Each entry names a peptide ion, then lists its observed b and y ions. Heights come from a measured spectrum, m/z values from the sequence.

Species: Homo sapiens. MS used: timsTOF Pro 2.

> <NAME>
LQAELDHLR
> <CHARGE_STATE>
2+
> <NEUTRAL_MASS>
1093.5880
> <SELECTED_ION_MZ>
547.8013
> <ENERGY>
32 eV
288.203: 31% = y2
313.187: 23% = b3
425.262: 24% = y3
540.289: 29% = y4
653.373: 36% = y5
670.341: 32% = b6
782.416: 23% = y6
853.453: 100% = y7
981.511: 27% = y8
$$$$

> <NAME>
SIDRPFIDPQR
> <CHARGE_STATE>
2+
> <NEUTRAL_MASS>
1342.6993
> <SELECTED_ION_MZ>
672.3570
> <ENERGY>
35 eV
303.178: 75% = y2
400.230: 100% = y3
472.251: 22% = b4
628.341: 49% = y5
716.373: 28% = b6
775.410: 69% = y6
829.457: 66% = b7
872.462: 63% = y7
944.484: 51% = b8
1143.591: 46% = y9
1169.595: 57% = b10
$$$$

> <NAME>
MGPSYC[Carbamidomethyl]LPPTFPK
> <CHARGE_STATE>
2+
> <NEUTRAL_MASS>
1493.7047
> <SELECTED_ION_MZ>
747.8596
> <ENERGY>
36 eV
391.234: 60% = y3
686.387: 85% = y6
959.502: 35% = y8
1122.565: 35% = y9
1209.597: 10% = y10
1363.672: 100% = y12
$$$$

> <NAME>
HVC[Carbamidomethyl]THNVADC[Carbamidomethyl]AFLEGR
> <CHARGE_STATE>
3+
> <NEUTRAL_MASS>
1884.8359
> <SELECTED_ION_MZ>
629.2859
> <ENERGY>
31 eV
375.161: 100% = b6++
460.214: 89% = b8++
621.336: 62% = y5
633.261: 66% = b11++
635.272: 52% = b5
692.373: 28% = y6
749.315: 19% = b6
852.403: 59% = y7
919.420: 72% = b8
967.430: 64% = y8
1038.467: 58% = y9
1137.536: 64% = y10
$$$$

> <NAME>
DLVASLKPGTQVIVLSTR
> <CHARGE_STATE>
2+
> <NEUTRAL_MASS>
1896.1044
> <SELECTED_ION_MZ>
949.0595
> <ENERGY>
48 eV
328.187: 49% = b3
399.224: 59% = b4
476.283: 76% = y4
486.256: 100% = b5
599.340: 48% = b6
727.435: 84% = b7
787.504: 58% = y7
1073.631: 15% = y10
1170.684: 68% = y11
1322.768: 37% = b13
$$$$

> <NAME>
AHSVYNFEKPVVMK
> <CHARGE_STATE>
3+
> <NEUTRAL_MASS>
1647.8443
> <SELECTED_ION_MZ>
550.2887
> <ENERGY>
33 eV
296.135: 68% = b3
377.222: 41% = y3
395.204: 39% = b4
476.290: 39% = y4
558.267: 23% = b5
573.343: 91% = y5
587.288: 48% = b10++
627.831: 39% = y10++
636.822: 15% = b11++
672.310: 100% = b6
701.438: 69% = y6
819.378: 47% = b7
830.480: 33% = y7
948.421: 17% = b8
$$$$